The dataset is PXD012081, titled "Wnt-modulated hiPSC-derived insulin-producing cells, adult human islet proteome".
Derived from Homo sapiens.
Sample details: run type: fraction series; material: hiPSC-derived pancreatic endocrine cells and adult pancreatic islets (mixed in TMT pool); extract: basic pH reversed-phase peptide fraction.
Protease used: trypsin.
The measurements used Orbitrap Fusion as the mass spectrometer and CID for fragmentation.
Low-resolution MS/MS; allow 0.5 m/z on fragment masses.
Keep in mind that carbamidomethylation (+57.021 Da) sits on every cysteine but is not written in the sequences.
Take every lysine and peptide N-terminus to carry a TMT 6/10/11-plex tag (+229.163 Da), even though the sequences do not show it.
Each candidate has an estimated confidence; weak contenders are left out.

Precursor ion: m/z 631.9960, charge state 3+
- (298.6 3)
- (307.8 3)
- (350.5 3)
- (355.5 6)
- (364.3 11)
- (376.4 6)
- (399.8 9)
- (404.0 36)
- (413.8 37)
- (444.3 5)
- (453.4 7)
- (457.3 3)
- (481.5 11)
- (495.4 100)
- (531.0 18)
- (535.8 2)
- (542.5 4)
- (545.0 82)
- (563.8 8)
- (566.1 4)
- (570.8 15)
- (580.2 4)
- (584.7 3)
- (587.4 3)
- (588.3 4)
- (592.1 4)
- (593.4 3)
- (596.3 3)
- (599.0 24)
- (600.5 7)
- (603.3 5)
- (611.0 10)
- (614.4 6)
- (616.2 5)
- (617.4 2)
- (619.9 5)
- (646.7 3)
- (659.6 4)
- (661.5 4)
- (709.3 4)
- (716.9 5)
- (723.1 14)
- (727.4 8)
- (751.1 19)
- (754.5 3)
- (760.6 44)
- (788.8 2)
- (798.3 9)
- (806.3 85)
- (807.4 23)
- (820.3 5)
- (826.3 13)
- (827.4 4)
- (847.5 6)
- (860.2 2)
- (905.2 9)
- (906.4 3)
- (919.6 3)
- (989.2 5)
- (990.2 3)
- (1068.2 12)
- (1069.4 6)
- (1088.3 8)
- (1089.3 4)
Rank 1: HCSLVYVPEEIYR, 99%
Cleavages seen: 7 of 12; Source protein: Leucine-rich repeat-containing protein 1 (LRRC1, Q9BTT6); Protein's organism: Homo sapiens; Order taken from the database: H1-L4, E10-Y12
Fragment annotation: {"364.3": "b4^2", "404.0": "y6^2", "413.8": "b5^2", "495.4": "b6^2", "545.0": "b7^2", "580.2": "y4", "593.4": "b8^2", "727.4": "b4", "798.3": "a5", "806.3": "y6", "807.4": "y6 isotope", "826.3": "b5", "827.4": "b5 isotope", "860.2": "b12^2", "905.2": "y7", "1068.2": "y8", "1069.4": "y8 isotope", "1088.3": "b7", "1089.3": "b7 isotope"}